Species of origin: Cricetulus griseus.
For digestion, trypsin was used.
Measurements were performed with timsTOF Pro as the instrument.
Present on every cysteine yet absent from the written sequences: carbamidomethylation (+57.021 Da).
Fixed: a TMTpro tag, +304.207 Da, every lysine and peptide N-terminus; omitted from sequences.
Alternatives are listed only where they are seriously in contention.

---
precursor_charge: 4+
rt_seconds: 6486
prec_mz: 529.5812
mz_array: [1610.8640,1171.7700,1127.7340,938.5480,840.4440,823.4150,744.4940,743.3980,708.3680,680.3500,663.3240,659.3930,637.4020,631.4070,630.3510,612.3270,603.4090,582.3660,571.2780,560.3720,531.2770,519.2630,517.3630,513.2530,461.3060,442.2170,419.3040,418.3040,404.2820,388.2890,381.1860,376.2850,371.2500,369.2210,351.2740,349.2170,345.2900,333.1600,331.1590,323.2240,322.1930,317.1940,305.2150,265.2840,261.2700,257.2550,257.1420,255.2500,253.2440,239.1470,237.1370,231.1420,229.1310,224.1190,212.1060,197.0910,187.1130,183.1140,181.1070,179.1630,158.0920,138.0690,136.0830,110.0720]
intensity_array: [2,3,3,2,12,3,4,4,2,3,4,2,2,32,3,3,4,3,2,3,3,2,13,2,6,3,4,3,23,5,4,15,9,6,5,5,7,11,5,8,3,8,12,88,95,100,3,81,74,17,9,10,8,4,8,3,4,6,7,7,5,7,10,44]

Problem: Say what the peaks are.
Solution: y6 at 743.3980 | y7 at 840.4440 | b1 at 404.2820 | b2 at 517.3630 | b3 at 631.4070 | b4 at 744.4940 | y1-NH3 at 158.0920 | y3-NH3 at 442.2170 | y4-NH3 at 513.2530 | y5-NH3 at 612.3270 | y7-NH3 at 823.4150 | a1 at 376.2850 | a3 at 603.4090 | internal PNVAH at 519.2630 | imm(H) at 110.0720 | whole tag at 305.2150

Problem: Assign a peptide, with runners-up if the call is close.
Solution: VLNIVKPNVAHFR (0.99)

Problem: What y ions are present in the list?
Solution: y6 and y7.